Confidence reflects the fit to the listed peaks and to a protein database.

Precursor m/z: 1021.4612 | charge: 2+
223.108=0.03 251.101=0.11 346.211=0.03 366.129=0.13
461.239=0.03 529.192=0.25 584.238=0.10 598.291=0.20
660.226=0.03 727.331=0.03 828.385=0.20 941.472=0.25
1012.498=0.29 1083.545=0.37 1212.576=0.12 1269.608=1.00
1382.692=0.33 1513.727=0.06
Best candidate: YSYDMLGEAALTEHDAQK, very high
PTMs: none | Mass error: -1.0 ppm | Matched intensity: 97% | Bond coverage: 13 of 17 | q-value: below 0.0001 | Protein match: Bifunctional protein PutA (putA, Q88D80) | Location: 280-297 | Protein's organism: Pseudomonas putida | Observed mass: 2040.908 Da | Order taken from the database: Y1-S2, Y3-D4, A16-K18
Identified fragments:
1269.608  y12+
1083.545  y10+
1382.692  y13+
1012.498  y9+
529.192  b4+
941.472  y8+
598.291  y5+
828.385  y7+
366.129  int(SYD)
1212.576  y11+
251.101  b2+
1513.727  y14+
727.331  y6+
223.108  a2+
461.239  y4+
660.226  b5+
346.211  y3+

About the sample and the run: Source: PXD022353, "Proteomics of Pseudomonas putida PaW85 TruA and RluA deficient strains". Taxonomy: Pseudomonas putida KT2440. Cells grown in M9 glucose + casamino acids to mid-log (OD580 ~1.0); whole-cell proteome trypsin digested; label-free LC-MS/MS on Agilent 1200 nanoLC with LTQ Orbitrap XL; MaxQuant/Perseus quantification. The sample: strain: PaW85 (KT2440 isogenic); material: whole cells; genotype: wild type; medium: M9 glucose + casamino acids; time: mid-log phase. The proteins were cleaved with trypsin. For these measurements the instrument was LTQ Orbitrap XL.